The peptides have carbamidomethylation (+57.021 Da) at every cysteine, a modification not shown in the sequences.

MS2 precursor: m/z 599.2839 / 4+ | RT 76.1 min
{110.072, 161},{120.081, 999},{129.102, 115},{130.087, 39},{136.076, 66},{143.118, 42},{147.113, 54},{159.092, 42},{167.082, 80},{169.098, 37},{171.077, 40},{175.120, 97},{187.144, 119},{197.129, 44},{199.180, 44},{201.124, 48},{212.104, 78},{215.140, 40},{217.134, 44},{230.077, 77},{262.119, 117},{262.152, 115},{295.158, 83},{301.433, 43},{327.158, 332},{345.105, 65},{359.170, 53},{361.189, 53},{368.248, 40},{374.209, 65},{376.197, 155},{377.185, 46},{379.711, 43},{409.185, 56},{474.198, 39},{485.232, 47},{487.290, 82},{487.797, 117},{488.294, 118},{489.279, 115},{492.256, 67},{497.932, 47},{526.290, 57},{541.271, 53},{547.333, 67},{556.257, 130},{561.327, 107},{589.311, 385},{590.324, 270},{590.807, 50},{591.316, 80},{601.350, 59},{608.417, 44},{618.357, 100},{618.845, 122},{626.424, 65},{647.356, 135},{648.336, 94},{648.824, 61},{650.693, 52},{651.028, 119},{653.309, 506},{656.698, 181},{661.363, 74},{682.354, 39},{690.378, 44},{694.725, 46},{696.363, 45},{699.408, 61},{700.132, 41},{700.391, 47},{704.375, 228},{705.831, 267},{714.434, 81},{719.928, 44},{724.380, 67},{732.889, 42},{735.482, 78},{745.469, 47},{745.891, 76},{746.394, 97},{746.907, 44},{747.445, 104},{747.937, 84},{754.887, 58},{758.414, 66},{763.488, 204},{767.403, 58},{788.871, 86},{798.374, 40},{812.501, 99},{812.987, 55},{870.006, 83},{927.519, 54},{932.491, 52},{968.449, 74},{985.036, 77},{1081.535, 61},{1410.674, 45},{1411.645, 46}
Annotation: 175.12 [y1 +R] | 262.15 [y2 +S] | 409.19 [y3 +M[Oxidation]] | 556.26 [y4 +F] | 653.31 [y5 +P] | 327.16 [y5++] | 262.12 [b2 +FN] | 361.19 [b3 +V] | 968.45 [b7] | 1081.54 [b8 +I] | 541.27 [b8++] | 590.81 [b9++ +V] | 1410.67 [b11 +DD] | 705.83 [b11++] | 492.26 [y4-CH4SO] | 589.31 [y5-CH4SO] | 295.16 [y5-CH4SO++] | 788.87 [b13-H2O++] | 110.07 [immonium H] | 120.08 [immonium F] | 159.09 [immonium W]
ID: FNVFHWHIVDDPSFPFM[Oxidation]SR
Certainty: very strong
Chemical formula: C114H152N28O28S | Precursor mass error: +0.6 ppm | Explained intensity: 39% | Backbone bonds with an ion: 11 of 18 | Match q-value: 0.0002 | Protein: Beta-hexosaminidase (hexb, A0A8M2BJ34) | Neutral mass: 2393.106 Da

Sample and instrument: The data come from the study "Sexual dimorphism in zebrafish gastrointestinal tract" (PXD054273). The sample was taken from Danio rerio. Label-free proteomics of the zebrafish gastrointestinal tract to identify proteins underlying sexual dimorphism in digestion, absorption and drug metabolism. Sample conditions: material: gastrointestinal tract. The digesting enzyme was trypsin. The instrument was Q Exactive HF, and the fragmentation method was HCD.